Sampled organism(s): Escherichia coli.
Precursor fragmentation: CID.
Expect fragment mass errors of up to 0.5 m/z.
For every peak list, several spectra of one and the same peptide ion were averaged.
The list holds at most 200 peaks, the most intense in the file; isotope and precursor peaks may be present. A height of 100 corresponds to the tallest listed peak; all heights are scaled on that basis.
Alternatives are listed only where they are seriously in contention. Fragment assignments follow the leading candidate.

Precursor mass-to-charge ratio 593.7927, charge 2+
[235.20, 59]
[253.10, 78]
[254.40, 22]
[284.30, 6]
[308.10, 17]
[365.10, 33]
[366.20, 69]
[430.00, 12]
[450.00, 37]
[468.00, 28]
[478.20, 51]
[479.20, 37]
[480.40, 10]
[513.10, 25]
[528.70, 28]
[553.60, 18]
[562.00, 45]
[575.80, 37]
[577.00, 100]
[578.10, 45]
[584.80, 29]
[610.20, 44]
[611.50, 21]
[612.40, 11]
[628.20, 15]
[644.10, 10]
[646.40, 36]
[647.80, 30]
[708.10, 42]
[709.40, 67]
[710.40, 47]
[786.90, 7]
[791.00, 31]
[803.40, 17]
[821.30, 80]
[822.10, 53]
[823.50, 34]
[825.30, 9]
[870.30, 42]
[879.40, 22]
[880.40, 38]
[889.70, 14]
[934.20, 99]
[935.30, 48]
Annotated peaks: 577.00 [b5], 934.20 [b8], 821.30 [b7], 253.10 [y2], 366.20 [y3], 709.40 [y6], 478.20 [b4], 935.30 [b8 13C], 578.10 [b5 13C], 610.20 [y5], 708.10 [b6], 365.10 [b3], 584.80 [precursor-H2O++], 879.40 [y8], 803.40 [b7-H2O], 308.10 [b2]
Hits:
1) M[Oxidation]C[Carbamidomethyl]GLVMLLPH, firm, 99%
Theoretical neutral mass: 1185.5708 Da; Explained intensity: 53%; Source protein: 2-oxoglutarate dehydrogenase E1 component (sucA, P0AFG3); Position in protein: 711-720; Species: Escherichia coli; Stretches of unproven order: M1-C2, P9-H10